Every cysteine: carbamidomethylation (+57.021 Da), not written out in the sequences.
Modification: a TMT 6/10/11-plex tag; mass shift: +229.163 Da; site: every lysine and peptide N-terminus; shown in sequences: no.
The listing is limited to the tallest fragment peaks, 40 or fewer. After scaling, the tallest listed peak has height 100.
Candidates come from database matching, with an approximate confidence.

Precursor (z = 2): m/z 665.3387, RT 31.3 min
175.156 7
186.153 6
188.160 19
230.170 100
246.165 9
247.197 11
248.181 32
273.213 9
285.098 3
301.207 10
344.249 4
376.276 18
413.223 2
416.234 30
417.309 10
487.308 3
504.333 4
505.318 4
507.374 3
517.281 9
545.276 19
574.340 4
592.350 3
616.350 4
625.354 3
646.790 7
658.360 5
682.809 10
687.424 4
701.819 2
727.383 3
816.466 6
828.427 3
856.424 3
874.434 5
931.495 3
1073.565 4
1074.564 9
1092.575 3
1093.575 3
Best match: ADELS[Phospho]EK (prob. 99%)
Molecular formula: C48[13C]8H95N10[15N]2O22P; Precursor error: -0.2 ppm; Share of listed intensity explained: 59%; Protein's organism: Homo sapiens; Precursor neutral mass: 1328.663 Da
Ions assigned:
175.156 7 ?
186.153 6 ?
188.160 19 ?
230.170 100 intact tag
246.165 9 ?
247.197 11 ?
248.181 32 ?
273.213 9 a_1
285.098 3 ?
301.207 10 b_1
344.249 4 ?
376.276 18 y_1
413.223 2 ?
416.234 30 b_2
417.309 10 ?
487.308 3 y_2-H2O
504.333 4 ?
505.318 4 y_2
507.374 3 ?
517.281 9 a_3
545.276 19 b_3
574.340 4 y_3-H3PO4
592.350 3 ?
616.350 4 p-H3PO4²⁺
625.354 3 ?
646.790 7 ?
658.360 5 b_4
682.809 10 ?
687.424 4 y_4-H3PO4
701.819 2 ?
727.383 3 b_5-H3PO4
816.466 6 y_5-H3PO4
828.427 3 ?
856.424 3 b_6-H3PO4
874.434 5 ?
931.495 3 y_6-H3PO4
1073.565 4 ?
1074.564 9 ?
1092.575 3 ?
1093.575 3 ?

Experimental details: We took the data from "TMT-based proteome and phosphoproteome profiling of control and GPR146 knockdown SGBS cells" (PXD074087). The specimen is from Homo sapiens. The study asks how the orphan receptor GPR146 shapes protein abundance and phosphorylation signalling in human SGBS preadipocytes. Control and GPR146 knockdown cells (three replicates each) were multiplexed with TMT6plex and analysed as total proteome input and as TiO2-enriched phosphopeptides, each fractionated by high-pH reversed phase. Experimental condition: strain: SGBS; material: preadipocyte cells; extract: TiO2-enriched phosphopeptides; multiplexed conditions: control and GPR146 knockdown, 3 replicates each. The protease used was trypsin. Fragmentation was carried out by HCD, with Orbitrap Fusion Lumos as the instrument.